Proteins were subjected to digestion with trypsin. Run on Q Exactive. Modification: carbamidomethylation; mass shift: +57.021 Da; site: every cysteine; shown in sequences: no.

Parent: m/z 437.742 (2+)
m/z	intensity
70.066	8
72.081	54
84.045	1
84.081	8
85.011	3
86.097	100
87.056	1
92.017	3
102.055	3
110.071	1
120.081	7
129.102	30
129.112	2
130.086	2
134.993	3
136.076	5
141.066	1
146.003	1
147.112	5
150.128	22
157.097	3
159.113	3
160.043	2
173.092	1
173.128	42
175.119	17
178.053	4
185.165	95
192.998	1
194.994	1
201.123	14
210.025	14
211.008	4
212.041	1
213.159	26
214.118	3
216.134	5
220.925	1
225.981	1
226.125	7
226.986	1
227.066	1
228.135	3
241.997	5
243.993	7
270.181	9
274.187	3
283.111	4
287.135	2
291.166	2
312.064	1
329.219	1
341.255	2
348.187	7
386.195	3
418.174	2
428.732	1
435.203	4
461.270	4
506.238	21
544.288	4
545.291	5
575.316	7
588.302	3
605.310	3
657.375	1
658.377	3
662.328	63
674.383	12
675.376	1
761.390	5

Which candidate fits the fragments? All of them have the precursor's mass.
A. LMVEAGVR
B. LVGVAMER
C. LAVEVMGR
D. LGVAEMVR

Chosen: B (LVGVAMER). Matched ions (b and y): 4 for A, 8 for B, 2 for C and 5 for D.

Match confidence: good
Peak assignments: y1 at 175.119, y3 at 435.203, y4 at 506.238, y5 at 605.310, y6 at 662.328, y7 at 761.390, b2 at 213.159, b3 at 270.181, y2-NH3 at 287.135, y3-NH3 at 418.174, a2 at 185.165, internal VG-CO at 129.102, internal VG at 157.097, internal GVA at 228.135, immonium V at 72.081, immonium E-H2O at 84.045, immonium L/I at 86.097, immonium E at 102.055, immonium R at 129.112